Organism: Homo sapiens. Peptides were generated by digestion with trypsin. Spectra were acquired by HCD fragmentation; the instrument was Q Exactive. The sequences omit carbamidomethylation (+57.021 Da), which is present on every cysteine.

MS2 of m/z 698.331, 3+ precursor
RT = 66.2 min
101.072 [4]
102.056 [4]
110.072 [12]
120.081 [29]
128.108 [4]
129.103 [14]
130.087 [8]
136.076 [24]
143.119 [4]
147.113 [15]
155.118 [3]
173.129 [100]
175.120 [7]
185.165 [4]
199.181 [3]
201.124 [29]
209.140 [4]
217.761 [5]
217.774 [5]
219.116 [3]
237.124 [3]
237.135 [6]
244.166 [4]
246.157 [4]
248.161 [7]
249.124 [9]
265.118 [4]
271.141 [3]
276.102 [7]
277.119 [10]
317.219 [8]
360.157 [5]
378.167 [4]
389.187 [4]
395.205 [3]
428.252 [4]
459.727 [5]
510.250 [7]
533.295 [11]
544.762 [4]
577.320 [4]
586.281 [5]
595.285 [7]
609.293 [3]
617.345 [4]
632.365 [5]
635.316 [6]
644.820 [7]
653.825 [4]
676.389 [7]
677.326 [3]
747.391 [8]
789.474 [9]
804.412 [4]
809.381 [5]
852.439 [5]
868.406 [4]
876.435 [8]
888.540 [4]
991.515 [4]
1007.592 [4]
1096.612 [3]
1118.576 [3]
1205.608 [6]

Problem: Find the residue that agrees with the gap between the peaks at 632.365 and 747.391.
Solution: Spacing 115.026 -> aspartate (D), residue mass 115.027.

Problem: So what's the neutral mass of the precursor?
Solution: From (m/z − 1.00728) × 3 we get 2091.971 Da.

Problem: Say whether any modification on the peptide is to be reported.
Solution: Yes, this peptide has oxidation on M7 and a diglycine remnant of ubiquitin on K9.

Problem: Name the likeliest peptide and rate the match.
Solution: SIFETYM(ox)SK(gg)EDVSEGLK
Est. probability: 99%

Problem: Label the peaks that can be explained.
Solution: a2 = 173.129, imm. F = 120.081, b2 = 201.124, imm. Y = 136.076, y1 = 147.113, y1-H2O = 129.103, y5 = 533.295, int FE = 277.119, int FE-CO = 249.124, y3 = 317.219, y7 = 747.391, y8 = 876.435, y1-NH3 = 130.087, y10 = 1205.608, y6 = 632.365, int FET-H2O = 360.157, int FET = 378.167, int TY = 265.118, imm. E = 102.056, y4-H2O = 428.252, int TY-CO = 237.124, y9 = 1118.576
Probably co-isolated: LSGGHSLHETSTVLVETVTK, 3+, precursor 699.04. Ions: y2 = 248.161, y5 = 577.320, y6 = 676.389, y7 = 789.474, y8 = 888.540